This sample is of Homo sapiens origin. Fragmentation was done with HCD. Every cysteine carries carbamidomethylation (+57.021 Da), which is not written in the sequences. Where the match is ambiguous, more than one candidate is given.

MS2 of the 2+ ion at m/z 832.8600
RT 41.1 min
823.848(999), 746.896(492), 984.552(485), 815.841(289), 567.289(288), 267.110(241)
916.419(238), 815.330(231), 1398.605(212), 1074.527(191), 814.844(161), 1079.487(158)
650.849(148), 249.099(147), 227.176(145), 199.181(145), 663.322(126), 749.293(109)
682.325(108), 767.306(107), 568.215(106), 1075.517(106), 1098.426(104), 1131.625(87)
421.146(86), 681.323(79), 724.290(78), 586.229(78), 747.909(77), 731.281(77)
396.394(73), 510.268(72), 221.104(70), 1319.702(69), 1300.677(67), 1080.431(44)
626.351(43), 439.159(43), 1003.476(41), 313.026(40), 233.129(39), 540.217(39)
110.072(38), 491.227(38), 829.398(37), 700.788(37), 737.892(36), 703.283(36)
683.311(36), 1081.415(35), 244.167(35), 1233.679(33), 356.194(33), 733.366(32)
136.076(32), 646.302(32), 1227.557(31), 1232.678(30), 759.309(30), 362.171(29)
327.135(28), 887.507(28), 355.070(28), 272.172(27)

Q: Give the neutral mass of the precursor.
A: With 1.00728 as the proton mass, (m/z − 1.00728) × 2 = 1663.705 Da.

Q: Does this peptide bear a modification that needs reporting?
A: None.

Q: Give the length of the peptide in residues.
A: The peptide has 15 residues.

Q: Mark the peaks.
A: y3 356.19, y5 510.27, y6 567.29, y7 682.33, y8 829.40, y9 916.42, y10 1079.49, y13 1398.61, b2 267.11, b4 439.16, b5 586.23, b6 749.29, b9 1098.43, b14 2+ 767.31, b2-H2O 249.10, b4-H2O 421.15, b5-H2O 568.22, b6-H2O 731.28, precursor-H2O 2+ 823.85, Imm-H 110.07, Imm-Y 136.08

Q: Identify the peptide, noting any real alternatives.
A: EHGDFYSFDGPGHSL
Chance of being right: 99%

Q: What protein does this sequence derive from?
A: Stromelysin-2 (MMP10, P09238), residues 166 to 180.

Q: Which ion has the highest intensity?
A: m/z: 823.848 | Ion: precursor-H2O 2+ | Description: the whole peptide after loss of water